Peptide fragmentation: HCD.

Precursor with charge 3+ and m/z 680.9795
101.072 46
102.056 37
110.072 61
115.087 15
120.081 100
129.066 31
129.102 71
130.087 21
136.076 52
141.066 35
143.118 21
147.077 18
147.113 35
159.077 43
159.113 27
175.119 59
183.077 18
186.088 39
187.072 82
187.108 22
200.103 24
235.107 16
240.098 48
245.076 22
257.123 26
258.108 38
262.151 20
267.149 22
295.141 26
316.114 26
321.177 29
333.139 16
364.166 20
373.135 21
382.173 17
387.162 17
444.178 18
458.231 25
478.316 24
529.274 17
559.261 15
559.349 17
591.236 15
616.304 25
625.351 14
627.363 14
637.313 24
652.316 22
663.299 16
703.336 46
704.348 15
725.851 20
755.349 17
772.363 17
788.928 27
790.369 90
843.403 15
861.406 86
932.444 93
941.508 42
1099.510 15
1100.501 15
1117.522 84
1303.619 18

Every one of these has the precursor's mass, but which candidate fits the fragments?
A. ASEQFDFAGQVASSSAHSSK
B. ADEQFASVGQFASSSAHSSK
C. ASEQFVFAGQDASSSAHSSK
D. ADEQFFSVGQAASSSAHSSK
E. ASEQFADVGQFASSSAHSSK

D, peptide ADEQFFSVGQAASSSAHSSK.

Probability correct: 99%
Interpreted peaks: 120.08 immonium F | 932.44 y10+ | 790.37 y8+ | 861.41 y9+ | 1117.52 y12+ | 187.07 b2+ | 129.10 y1-H2O+ | 110.07 immonium H | 240.10 EQ-H2O internal | 101.07 immonium Q | 703.34 y7+ | 159.08 a2+ | 186.09 GQ internal | 258.11 EQ internal | 102.06 immonium E | 147.11 y1+ | 321.18 y3+ | 159.11 SV-CO internal | 316.11 b3+ | 257.12 GQA internal | 458.23 y4+ | 616.30 y6+ | 200.10 QA internal | 652.32 y14++ | 245.08 DE internal | 187.11 SV internal | 130.09 y1-NH3+ | 373.14 DEQ internal | 725.85 y15++ | 364.17 FFS-H2O internal | 1303.62 y14+ | 444.18 b4+ | 382.17 FFS internal | 772.36 y8-H2O+ | 529.27 y5+ | 235.11 FS internal | 333.14 ASSS internal | 559.26 y12++ | 591.24 b5+ | 1100.50 y12-NH3+ | 843.40 y9-H2O+ | 1099.51 y12-H2O+